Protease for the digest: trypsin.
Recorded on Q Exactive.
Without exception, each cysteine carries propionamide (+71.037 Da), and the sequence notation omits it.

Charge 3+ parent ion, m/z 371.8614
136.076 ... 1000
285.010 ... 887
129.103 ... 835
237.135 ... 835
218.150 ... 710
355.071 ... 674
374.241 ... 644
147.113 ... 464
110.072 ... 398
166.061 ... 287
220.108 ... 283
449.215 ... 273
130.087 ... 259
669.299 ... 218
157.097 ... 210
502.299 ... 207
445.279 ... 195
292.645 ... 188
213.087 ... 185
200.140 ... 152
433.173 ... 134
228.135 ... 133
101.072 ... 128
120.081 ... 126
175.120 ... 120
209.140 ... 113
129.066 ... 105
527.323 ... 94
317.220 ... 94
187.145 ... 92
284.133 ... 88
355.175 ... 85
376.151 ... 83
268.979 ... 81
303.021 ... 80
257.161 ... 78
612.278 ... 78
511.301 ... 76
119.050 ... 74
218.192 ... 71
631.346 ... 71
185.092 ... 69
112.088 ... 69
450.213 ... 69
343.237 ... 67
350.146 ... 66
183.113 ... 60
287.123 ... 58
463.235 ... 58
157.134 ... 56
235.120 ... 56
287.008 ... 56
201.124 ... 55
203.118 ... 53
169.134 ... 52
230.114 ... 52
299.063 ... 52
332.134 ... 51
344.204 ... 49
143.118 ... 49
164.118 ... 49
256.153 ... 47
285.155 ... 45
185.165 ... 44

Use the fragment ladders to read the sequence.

The uncharged mass of the precursor at m/z 371.8614 (3+) is 1112.562 Da.

Take water plus a proton (19.018) as the start and read the y series from the C-terminus:
y1 147.113: +128.095 = K
y2 218.150: +71.037 = A
y3 317.220: +99.070 = V
y4 374.241: +57.021 = G
y5 445.279: +71.038 = A
y6 502.299: +57.020 = G
Gap between the last y ion and the whole peptide (MH+): 611.27 = a gap that this step does not resolve

b series | from N-terminus | start H+ (1.007):
b2 237.135: +236.128 = possibly H + V (order not shown)
b4 449.215: +212.080 = possibly D + P (order not shown)
b5 612.278: +163.063 = Y
b6 669.299: +57.021 = G

That gives [236.128 Da][212.080 Da]YGAGVAK; these steps do not settle the rest.

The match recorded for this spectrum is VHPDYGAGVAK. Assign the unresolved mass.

- VH: calculated 236.127, observed 236.128
- PD: calculated 212.080, observed 212.080
Whole peptide: calculated 1112.561 Da, measured 1112.562.

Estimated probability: 99%
Matched peaks:
ion	m/z
y1	147.113
y2	218.150
y3	317.220
y4	374.241
y5	445.279
y6	502.299
b2	237.135
b4	449.215
b5	612.278
b6	669.299
y1-H2O	129.103
y1-NH3	130.087
y2-H2O	200.140
y2-NH3	201.124
a2	209.140
int. GA-CO	101.072
int. GA	129.066
int. GV	157.097
int. PD-CO	185.092
int. PD	213.087
int. AGV	228.135
int. HP	235.120
int. GAGV	285.155
int. HPD	350.146
int. PDY	376.151
int. PDYG	433.173
imm H	110.072
imm Y	136.076